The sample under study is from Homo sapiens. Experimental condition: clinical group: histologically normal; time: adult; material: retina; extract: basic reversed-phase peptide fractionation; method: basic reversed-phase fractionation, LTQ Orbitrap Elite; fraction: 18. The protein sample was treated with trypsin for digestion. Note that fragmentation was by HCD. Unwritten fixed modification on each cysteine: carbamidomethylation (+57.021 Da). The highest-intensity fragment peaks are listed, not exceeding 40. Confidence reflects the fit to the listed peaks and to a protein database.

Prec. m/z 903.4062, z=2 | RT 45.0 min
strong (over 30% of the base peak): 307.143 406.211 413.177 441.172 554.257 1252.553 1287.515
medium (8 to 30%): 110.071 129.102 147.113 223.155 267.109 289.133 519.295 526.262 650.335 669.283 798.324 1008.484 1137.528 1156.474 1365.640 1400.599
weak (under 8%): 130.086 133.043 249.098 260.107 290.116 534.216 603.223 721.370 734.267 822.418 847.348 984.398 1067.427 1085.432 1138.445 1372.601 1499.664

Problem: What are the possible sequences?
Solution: {"SSEHIN(deam)EGETAMLVCK": 0.99}

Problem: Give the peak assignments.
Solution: immonium H at 110.07, y1-H2O at 129.10, y1-NH3 at 130.09, immonium C(cam) at 133.04, y1 at 147.11, int EH-H2O at 249.10, int VC at 260.11, int EH at 267.11, y2-H2O at 289.13, y2-NH3 at 290.12, y2 at 307.14, y3 at 406.21, a4 at 413.18, b4 at 441.17, y4 at 519.30, a5 at 526.26, b10-H2O++ at 534.22, b5 at 554.26, y5 at 650.34, b6 at 669.28, y6 at 721.37, b7 at 798.32, y7 at 822.42, b9 at 984.40, y9 at 1008.48, b10-H2O at 1067.43, b10 at 1085.43, y10 at 1137.53, b11 at 1156.47, y11 at 1252.55, b12 at 1287.52, y12 at 1365.64, a13 at 1372.60, b13 at 1400.60, b14 at 1499.66